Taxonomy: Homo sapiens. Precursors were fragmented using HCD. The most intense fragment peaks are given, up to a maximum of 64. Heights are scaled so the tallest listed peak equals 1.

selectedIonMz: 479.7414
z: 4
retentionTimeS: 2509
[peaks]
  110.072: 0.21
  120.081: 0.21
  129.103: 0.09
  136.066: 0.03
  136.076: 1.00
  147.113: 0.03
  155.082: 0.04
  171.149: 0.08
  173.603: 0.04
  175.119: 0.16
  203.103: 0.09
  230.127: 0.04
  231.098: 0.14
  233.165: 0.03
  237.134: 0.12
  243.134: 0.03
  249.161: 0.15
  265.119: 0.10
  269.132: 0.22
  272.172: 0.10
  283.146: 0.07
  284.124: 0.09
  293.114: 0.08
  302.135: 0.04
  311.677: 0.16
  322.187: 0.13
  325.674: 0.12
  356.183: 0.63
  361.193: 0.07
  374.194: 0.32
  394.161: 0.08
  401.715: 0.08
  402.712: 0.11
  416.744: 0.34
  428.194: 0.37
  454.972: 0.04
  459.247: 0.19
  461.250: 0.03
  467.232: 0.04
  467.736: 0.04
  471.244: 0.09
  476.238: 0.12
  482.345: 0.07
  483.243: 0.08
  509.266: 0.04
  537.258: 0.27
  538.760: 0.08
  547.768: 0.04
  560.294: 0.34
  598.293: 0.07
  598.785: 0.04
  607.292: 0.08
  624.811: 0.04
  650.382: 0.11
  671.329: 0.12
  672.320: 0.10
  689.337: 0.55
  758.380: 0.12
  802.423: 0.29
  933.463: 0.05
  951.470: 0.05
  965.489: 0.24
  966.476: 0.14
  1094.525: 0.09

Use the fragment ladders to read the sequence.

For the precursor at m/z 479.7414 in charge state 4+, the neutral mass is 1914.936 Da.

y ladder (C-terminus first), start = water + proton (19.018):
y1 175.119: +156.101 = R
y2 322.187: +147.068 = F
y3 459.247: +137.060 = H
y4 560.294: +101.047 = T
y5 689.337: +129.043 = E
y6 802.423: +113.086 = L/I
y7 965.489: +163.066 = Y
y8 1094.525: +129.036 = E
Delta (MH+ - last y): 821.42 = a gap of unknown composition

b ladder from the N-terminus, baseline proton = 1.007:
b2 237.134: +236.127 = possibly H + V (order not shown)
b3 374.194: +137.060 = H
b4 537.258: +163.064 = Y
b? 951.470: +414.212 = a gap of unknown composition

From b 537.258, y 1094.525 and the neutral mass: 285.17 = a gap of unknown composition

These steps get as far as [gap 236.127]HY[gap 285.17]EYLETHFR, leaving the gaps open. L is written for L/I.

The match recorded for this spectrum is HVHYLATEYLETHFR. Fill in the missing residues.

236.127: HV, 236.127 by calculation
285.17: LAT, 285.169 by calculation
Whole peptide: calculated 1914.938 Da, measured 1914.936.

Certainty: secure
Explained peaks: H immonium 110.072 | F immonium 120.081 | Y immonium 136.076 | y1 175.119 | internal TE-CO 203.103 | y3++ 230.127 | internal TE 231.098 | b2 237.134 | internal LE 243.134 | internal EY-CO 265.119 | b4++ 269.132 | internal ATE-H2O 284.124 | internal EY 293.114 | internal ATE 302.135 | y2 322.187 | b5++ 325.674 | b3-H2O 356.183 | b6++ 361.193 | b3 374.194 | internal TEY 394.161 | y6++ 401.715 | b7-H2O++ 402.712 | y3 459.247 | b8-H2O++ 467.232 | b8++ 476.238 | y7++ 483.243 | a4 509.266 | b4 537.258 | y8-H2O++ 538.760 | y8++ 547.768 | y4 560.294 | y9++ 598.293 | y10-H2O++ 624.811 | y5-H2O 671.329 | y5 689.337 | y6 802.423 | b8-H2O 933.463 | b8 951.470 | y7 965.489 | y8 1094.525